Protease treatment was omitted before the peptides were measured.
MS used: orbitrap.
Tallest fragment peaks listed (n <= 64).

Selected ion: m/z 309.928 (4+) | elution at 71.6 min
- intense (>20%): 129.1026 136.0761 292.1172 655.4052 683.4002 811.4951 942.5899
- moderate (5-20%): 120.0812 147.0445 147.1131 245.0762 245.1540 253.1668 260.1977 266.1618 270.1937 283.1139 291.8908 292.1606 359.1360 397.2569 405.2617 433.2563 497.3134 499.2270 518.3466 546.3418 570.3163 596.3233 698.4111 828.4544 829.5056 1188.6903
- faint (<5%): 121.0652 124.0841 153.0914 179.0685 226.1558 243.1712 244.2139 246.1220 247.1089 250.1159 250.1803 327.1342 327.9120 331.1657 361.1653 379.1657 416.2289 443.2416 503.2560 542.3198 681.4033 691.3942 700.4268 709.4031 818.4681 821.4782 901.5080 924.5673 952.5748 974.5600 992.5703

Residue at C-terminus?
Leucine or isoleucine, symbol L/I.

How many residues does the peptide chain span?
Residues: 9.

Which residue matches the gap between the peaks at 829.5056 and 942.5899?
The difference is 113.0843, which corresponds to leucine or isoleucine (L/I), residue mass 113.0841.

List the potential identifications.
{"MYIRYIHKL": 0.98}

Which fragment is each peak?
136.0761 → imm Y
243.1712 → y2-NH3
260.1977 → y2
397.2569 → y3
433.2563 → internal YIR
546.3418 → internal IRYI
570.3163 → internal RYIH
596.3233 → internal YIRY
829.5056 → y6
942.5899 → y7